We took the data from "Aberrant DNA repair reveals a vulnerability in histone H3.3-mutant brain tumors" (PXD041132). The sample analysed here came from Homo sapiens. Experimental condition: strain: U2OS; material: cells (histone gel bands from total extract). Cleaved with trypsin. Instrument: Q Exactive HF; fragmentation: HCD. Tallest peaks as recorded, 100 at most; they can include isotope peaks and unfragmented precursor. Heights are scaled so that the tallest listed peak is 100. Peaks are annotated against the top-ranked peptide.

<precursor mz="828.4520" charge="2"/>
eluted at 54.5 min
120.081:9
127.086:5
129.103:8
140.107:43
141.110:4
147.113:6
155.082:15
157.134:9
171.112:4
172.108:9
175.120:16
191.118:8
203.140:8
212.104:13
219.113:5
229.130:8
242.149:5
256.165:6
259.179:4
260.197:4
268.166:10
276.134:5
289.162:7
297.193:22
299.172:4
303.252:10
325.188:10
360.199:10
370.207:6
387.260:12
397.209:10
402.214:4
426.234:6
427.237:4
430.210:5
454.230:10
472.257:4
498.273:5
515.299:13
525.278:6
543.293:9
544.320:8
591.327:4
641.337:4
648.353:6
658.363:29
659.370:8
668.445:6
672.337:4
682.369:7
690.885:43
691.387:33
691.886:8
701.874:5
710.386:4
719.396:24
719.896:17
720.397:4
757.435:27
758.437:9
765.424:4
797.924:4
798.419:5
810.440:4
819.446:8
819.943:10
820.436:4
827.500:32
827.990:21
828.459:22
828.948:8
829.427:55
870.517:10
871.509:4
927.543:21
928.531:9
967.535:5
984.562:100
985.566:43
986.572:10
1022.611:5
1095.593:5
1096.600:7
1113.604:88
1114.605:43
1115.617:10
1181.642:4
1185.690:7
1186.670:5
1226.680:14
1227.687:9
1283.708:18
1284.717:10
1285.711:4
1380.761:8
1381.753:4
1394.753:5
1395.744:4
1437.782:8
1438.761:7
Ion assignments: 175.120: y1, 289.162: y2, 360.199: y3, 544.320: y4, 658.363: y5, 757.435: y6, 870.517: y7, 927.543: y8, 984.562: y9, 1113.604: y10, 1226.680: y11, 1283.708: y12, 1380.761: y13, 690.885: y13 2+, 1437.782: y14, 719.396: y14 2+, 219.113: b2, 276.134: b3, 430.210: b5, 543.293: b6, 672.337: b7, 641.337: y5-NH3, 967.535: y9-NH3, 1095.593: y10-H2O, 682.369: y13-NH3 2+, 710.386: y14-H2O 2+, 525.278: b6-H2O, 191.118: a2, 402.214: a5, 515.299: a6, 819.446: p-H2O 2+, 127.086: internal GP-CO, 155.082: internal GP, 171.112: internal GL, 212.104: internal GPG, 256.165: internal K[Propionyl]A, 268.166: internal PGL, 299.172: internal NK[Propionyl], 325.188: internal GPGL, 370.207: internal NK[Propionyl]A, 397.209: internal PGLE, 454.230: internal PGLEG, 120.081: F immonium, 659.370: y5 iso1, 691.387: y13 2+ iso1, 691.886: y13 2+ iso2, 719.896: y14 2+ iso1, 720.397: y14 2+ iso2, 758.437: y6 iso1, 819.943: p-H2O 2+ iso1, 985.566: y9 iso1, 986.572: y9 iso2, 1114.605: y10 iso1, 1115.617: y10 iso2, 1227.687: y11 iso1, 1284.717: y12 iso1, 1285.711: y12 iso2, 1381.753: y13 iso1
Top candidate: AFGPGLEGGLVNK[Propionyl]ANR [90%]
Formula: C73H118N22O22; Matched intensity: 67%; Bonds covered: 14 of 15; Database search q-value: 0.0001; Protein: Filamin-C (FLNC, Q14315); Organism: Homo sapiens; Measured neutral mass: 1654.889 Da; Residues the ladder does not order: A1-F2